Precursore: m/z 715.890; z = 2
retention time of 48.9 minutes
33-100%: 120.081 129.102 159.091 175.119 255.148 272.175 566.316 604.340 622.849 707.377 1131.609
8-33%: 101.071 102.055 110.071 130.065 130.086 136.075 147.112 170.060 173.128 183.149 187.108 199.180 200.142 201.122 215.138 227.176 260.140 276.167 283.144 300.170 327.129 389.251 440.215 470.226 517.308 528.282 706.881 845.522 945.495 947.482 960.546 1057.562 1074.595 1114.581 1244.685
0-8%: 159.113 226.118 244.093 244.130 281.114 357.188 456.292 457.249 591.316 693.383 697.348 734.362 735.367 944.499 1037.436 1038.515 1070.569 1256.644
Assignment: WLGNDKISQLTR
Match confidence: almost certain
Close rivals: -
PTMs: none
Molecular formula: C63H103N19O19
Monoisotopic mass: 1429.7678 Da
Explained intensity: 52%
Cleavages seen: 10 of 11
Protein match: Fibrinogen beta chain (FGB, P02675)
Protein positions: 323-334
Protein's organism: Homo sapiens
Labelled peaks: 1131.609 = y10+; 272.175 = a2+; 604.340 = y5+; 622.849 = y11++; 707.377 = precursor-NH3++; 159.091 = Imm-W; 175.119 = y1+; 845.522 = y7+; 300.170 = b2+; 1114.581 = y10-NH3+; 960.546 = y8+; 101.071 = Imm-Q; 1074.595 = y9+; 389.251 = y3+; 1244.685 = y11+; 276.167 = y2+; 201.122 = internal-IS; 706.881 = precursor-H2O++; 517.308 = y4+; 215.138 = internal-LT; 1057.562 = y9-NH3+; 173.128 = internal-IS-CO; 357.188 = b3+; 244.130 = internal-DK

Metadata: Species: Homo sapiens. Experimental condition: material: ejaculated spermatozoa. Fragmentation method: HCD.